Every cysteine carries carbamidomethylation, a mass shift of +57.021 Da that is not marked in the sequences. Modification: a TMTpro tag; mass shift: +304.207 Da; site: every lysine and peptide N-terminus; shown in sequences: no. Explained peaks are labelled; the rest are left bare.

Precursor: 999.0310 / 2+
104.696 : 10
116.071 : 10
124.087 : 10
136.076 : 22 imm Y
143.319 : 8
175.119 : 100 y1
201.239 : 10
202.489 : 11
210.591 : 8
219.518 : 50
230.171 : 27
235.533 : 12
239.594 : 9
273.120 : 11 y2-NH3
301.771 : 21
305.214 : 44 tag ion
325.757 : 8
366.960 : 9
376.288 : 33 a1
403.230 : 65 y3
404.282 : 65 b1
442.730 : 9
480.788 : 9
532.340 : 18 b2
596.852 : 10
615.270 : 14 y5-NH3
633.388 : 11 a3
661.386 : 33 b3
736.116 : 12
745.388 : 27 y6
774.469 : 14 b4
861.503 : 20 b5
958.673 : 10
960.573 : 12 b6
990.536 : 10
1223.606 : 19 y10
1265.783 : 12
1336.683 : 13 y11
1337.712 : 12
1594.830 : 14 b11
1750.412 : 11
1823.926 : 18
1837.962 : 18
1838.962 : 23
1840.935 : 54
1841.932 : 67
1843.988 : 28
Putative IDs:
* VQELSVYEINDLDR | 99%
Calculated monoisotopic mass: 1996.0438 Da | Stretches of unproven order: Y7-E8, I9-D11, L12-D13

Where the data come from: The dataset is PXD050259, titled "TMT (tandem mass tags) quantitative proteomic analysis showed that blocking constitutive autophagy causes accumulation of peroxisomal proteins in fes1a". Sample species: Arabidopsis thaliana. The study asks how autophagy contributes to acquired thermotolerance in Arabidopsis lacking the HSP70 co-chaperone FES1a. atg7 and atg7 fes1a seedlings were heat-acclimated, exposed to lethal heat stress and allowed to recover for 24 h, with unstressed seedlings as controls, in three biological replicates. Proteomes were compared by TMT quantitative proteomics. Recorded for this sample: material: seedlings; medium: MS solid medium. Proteins were cut into peptides with trypsin. Spectra were acquired by HCD fragmentation; the instrument was Q Exactive HF.